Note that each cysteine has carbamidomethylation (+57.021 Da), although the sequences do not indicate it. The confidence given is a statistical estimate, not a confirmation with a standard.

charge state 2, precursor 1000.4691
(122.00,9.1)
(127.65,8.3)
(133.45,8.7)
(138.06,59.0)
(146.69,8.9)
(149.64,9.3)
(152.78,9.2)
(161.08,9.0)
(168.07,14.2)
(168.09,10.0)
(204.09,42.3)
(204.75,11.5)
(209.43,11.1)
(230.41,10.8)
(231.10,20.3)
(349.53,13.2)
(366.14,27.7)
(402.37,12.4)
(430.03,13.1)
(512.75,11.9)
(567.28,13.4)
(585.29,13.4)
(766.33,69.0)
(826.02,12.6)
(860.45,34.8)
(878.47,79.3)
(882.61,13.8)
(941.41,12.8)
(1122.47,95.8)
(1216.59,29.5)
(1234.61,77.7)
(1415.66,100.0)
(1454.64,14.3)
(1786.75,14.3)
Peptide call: EKTPEPPVPCVPEQTEY [0.60]
Measured neutral mass: 1998.924 Da
Assigned peaks: 766.33 [y6], 1122.47 [y9 +PCV], 1415.66 [y12 +PPV], 585.29 [b5], 878.47 [b8 +PPV], 1234.61 [b11 +PCV], 567.28 [b5-H2O], 860.45 [b8-H2O], 1216.59 [b11-H2O], 231.10 [internal TE]

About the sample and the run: Sampled organism(s): Homo sapiens. Sample conditions: strain: Jurkat T cells with heavy-labelled Raji B cells; material: PD-1-OST affinity-purified complexes from cell lysate; extract: Strep-Tactin affinity purification. Protease for the digest: trypsin. Run on Orbitrap Fusion Lumos. Charge deconvolution was applied to those fragments whose charge was readable.